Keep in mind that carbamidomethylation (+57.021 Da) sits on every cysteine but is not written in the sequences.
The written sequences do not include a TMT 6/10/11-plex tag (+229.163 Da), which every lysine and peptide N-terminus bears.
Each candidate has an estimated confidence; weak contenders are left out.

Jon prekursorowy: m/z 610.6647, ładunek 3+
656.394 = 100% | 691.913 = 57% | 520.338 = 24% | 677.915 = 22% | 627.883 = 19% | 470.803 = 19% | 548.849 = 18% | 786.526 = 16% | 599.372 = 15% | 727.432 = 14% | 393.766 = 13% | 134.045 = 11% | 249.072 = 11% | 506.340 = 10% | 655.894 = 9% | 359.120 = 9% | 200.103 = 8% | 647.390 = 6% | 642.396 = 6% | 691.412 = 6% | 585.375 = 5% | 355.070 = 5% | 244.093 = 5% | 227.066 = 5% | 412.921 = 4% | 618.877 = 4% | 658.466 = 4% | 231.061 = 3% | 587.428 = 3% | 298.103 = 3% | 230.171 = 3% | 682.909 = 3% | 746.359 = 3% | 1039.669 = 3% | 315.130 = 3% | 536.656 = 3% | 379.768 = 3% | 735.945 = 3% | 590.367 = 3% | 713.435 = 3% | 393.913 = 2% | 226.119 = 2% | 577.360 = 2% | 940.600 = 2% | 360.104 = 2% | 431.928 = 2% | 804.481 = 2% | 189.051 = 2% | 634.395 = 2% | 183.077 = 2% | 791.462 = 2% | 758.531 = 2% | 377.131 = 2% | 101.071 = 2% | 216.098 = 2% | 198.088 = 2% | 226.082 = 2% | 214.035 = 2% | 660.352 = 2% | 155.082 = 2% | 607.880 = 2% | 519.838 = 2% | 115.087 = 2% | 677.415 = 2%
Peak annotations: y1+ +D = 134.045 | y2+ +D = 249.072 | y3+ +Q = 377.131 | b1+ +K = 587.428 | b2+ +A = 658.466 | b3+ +Q = 786.526 | b3++ = 393.766 | b5+ +PG = 940.600 | b5++ = 470.803 | b6+ +V = 1039.669 | b6++ = 520.338 | b7++ +G = 548.849 | b8++ +T = 599.372 | b9++ +G = 627.883 | b10++ +G = 656.394 | b11++ +A = 691.913 | b12++ +A = 727.432 | b13++ +Q = 791.462 | y2-H2O+ = 231.061 | y3-H2O+ = 359.120 | y3-NH3+ = 360.104 | b8-H2O++ = 590.367 | b9-H2O++ = 618.877 | b10-H2O++ = 647.390 | b11-H2O++ = 682.909 | a3+ = 758.531 | int PG = 155.082 | int GTG-H2O = 198.088 | int AQ = 200.103 | int GTG = 216.098 | int QP = 226.119 | int QD = 244.093 | int AQD = 315.130 | Q immonium = 101.071 | intact tag = 230.171
Likeliest peptide: KAQPGVGTGGAAQDD, 99%
PTMs: only the fixed ones; Monoisotopic mass: 1828.9685 Da; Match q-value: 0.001; Protein: T-complex protein 1 subunit gamma (CTHT_0002430, G0RZC0); Protein positions: 548-562; Taxon: Chaetomium thermophilum; Precursor neutral mass: 1828.972 Da

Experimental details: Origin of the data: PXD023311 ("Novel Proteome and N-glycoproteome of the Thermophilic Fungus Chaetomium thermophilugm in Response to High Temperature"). Organism of origin: Thermochaetoides thermophila. The digestion used trypsin. Acquisition: HCD on Q Exactive Plus.